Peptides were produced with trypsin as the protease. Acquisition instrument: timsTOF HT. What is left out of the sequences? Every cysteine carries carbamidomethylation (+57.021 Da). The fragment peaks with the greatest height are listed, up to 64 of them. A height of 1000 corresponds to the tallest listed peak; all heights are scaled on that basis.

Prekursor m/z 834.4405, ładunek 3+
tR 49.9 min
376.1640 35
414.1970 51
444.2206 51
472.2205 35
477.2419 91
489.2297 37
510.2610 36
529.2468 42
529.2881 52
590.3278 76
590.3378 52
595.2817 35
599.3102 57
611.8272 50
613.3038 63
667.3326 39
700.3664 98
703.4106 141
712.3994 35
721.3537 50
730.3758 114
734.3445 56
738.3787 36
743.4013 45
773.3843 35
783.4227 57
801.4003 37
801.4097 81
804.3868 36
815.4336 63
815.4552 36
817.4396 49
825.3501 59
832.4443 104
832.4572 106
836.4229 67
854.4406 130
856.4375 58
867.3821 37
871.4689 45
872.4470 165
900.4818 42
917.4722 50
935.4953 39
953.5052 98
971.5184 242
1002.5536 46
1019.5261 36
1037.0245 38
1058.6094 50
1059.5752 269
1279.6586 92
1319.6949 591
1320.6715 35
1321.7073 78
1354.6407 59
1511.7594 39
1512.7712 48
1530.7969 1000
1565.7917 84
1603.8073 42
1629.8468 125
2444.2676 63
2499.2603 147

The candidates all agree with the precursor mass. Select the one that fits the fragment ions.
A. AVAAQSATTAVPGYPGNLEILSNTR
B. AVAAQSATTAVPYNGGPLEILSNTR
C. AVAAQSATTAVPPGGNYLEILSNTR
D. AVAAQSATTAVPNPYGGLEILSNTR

D

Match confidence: very high
Assignments:
472.22	int PNPY
477.24	y4
510.26	b6-H2O
590.33	y5
599.31	b7
611.83	y11^2
700.37	b8
703.41	y6
801.41	b9
815.43	y15^2
832.46	y7
854.44	b10-H2O
872.45	b10
953.51	b11-H2O
971.52	b11
1002.55	y9
1059.58	y10
1279.66	b14
1319.69	y12
1512.77	y14-H2O
1530.80	y14
1629.85	y15